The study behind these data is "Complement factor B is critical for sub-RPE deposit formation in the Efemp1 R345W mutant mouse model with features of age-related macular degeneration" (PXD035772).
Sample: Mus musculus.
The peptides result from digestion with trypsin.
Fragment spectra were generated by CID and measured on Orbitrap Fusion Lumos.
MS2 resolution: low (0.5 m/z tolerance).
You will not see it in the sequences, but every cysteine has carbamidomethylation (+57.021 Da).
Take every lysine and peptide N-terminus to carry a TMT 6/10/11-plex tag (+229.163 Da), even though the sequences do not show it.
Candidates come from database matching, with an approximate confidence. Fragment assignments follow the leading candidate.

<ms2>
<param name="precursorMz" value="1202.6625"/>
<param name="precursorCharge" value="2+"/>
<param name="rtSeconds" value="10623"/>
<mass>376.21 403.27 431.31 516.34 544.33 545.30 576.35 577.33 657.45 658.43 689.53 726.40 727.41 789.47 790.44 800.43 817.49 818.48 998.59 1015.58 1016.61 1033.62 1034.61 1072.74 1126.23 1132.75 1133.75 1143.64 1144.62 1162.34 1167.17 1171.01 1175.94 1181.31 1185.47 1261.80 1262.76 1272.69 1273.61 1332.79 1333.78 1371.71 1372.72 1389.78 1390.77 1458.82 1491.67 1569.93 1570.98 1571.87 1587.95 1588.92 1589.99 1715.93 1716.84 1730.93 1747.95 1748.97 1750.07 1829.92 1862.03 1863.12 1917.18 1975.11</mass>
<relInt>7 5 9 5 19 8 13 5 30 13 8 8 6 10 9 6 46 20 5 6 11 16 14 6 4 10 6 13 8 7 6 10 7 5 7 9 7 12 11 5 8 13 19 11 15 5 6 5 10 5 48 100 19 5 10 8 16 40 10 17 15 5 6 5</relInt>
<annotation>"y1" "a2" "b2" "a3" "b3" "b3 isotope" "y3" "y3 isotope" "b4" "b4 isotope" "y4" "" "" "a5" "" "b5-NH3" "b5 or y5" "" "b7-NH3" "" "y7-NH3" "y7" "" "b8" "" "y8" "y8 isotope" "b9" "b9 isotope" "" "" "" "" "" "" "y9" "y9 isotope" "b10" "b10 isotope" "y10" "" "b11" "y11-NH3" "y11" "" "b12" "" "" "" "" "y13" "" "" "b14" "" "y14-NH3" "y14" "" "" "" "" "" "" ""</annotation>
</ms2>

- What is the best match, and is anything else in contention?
  NSLLCPTGAEVSEQISLK (very high, 99%)

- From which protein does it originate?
  Alpha-2-macroglobulin-P (A2m, Q6GQT1), residues 917 to 934.

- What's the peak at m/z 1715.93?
  The m/z 1715.93 peak is b14, meaning the first 14 residues (NSLLCPTGAEVSEQ), charge 1+.

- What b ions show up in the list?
  b2, b3, b4, b8, b9, b10, b11, b12 and b14.